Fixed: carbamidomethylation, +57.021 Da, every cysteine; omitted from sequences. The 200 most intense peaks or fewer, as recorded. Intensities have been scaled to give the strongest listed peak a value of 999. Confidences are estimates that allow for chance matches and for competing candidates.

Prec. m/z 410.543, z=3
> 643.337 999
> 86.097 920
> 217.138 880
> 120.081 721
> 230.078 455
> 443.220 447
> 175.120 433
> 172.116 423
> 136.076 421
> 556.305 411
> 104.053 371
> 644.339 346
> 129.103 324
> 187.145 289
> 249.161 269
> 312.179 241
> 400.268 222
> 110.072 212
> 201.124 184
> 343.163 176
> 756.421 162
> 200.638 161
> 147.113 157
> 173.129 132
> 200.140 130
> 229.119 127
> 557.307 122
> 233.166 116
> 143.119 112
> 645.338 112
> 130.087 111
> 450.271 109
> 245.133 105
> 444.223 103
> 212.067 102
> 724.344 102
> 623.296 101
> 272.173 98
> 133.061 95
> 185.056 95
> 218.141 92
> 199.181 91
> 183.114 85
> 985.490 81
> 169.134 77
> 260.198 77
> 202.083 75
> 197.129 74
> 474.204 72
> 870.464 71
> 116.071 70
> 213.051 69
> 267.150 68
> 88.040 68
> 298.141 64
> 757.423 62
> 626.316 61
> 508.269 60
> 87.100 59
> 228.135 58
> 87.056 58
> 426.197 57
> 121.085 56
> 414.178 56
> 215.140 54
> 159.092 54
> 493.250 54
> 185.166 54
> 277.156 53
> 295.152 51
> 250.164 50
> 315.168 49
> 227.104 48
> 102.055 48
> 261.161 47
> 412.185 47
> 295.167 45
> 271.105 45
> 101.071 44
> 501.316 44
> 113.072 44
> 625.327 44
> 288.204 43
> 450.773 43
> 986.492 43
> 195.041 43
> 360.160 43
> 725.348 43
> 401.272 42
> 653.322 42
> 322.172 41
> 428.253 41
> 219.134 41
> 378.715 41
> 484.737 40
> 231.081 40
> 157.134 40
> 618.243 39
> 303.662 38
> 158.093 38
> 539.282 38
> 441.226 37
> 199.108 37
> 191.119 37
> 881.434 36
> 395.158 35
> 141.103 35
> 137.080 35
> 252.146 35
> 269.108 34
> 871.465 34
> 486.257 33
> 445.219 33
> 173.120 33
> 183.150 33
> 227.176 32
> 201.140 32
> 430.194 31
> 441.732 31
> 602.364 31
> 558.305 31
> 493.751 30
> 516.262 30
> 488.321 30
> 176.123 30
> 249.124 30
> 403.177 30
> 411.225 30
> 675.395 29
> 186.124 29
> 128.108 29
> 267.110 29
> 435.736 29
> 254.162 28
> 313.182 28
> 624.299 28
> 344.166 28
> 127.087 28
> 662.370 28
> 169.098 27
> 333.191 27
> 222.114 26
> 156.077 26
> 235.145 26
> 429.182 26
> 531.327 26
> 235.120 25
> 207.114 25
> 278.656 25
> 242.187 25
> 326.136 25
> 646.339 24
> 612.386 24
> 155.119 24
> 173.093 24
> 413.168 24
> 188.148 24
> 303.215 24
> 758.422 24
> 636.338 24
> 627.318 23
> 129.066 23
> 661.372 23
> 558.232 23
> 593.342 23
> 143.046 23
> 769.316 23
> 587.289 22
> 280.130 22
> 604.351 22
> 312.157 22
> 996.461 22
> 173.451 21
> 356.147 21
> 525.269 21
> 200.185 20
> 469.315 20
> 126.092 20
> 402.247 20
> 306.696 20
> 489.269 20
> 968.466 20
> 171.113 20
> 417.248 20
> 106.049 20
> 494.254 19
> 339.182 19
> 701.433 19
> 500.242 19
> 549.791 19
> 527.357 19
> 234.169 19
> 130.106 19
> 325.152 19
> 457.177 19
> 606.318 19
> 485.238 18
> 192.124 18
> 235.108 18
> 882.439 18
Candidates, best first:
  MIDNISLMHR (near certain, 99%)
Molecular formula: C51H88N16O15S2; Theoretical neutral mass: 1228.6056 Da; Bonds covered: 9 of 9; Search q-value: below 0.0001; Observed mass: 1228.607 Da; Residues whose order the peaks leave open: none
Peak labels: {"643.34": "y5", "86.10": "imm. L/I", "217.14": "a2", "230.08": "int DN", "443.22": "y3", "175.12": "y1", "556.31": "y4", "104.05": "imm. M", "644.34": "y5 isotope", "312.18": "y2", "110.07": "imm. H", "201.12": "int IS", "343.16": "int IDN", "756.42": "y6", "173.13": "int IS-CO", "200.14": "int NI-CO", "229.12": "int ID", "557.31": "y4 isotope", "645.34": "y5 2nd isotope", "245.13": "b2", "444.22": "y3 isotope", "218.14": "a2 isotope", "183.11": "int IS-H2O", "985.49": "y8", "202.08": "int DN-CO", "474.20": "b4", "870.46": "y7", "88.04": "imm. D", "757.42": "y6 isotope", "626.32": "y5-NH3", "87.10": "imm. L/I isotope", "228.14": "int NI", "87.06": "imm. N", "426.20": "y3-NH3", "493.25": "y8++", "295.15": "y2-NH3", "315.17": "int NIS", "625.33": "y5-H2O", "986.49": "y8 isotope", "360.16": "b3", "322.17": "y5++", "428.25": "int NISL", "378.72": "y6++", "484.74": "y8-NH3++", "231.08": "int DN isotope", "158.09": "y1-NH3", "539.28": "y4-NH3", "269.11": "int MH", "871.47": "y7 isotope", "430.19": "int DNIS", "493.75": "y8++ isotope", "176.12": "y1 isotope", "435.74": "y7++", "313.18": "y2 isotope", "344.17": "int IDN isotope", "222.11": "y3++", "278.66": "y4++", "646.34": "y5 3rd isotope", "758.42": "y6 2nd isotope", "627.32": "y5-NH3 isotope", "587.29": "b5", "968.47": "y8-NH3", "494.25": "y8++ 2nd isotope", "549.79": "y9++", "457.18": "b4-NH3", "485.24": "y8-NH3++ isotope"}

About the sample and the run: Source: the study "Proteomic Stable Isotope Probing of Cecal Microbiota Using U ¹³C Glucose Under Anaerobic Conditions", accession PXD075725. Sample details: organism: mouse cecal microbiota; treatment: 100% U-13C glucose labelling; medium: deoxygenated M9 medium with 0.3 g/L sodium thioglycolate; setting: anaerobic incubation. The digesting enzyme was trypsin. Instrument: Orbitrap Fusion Lumos; fragmentation: HCD.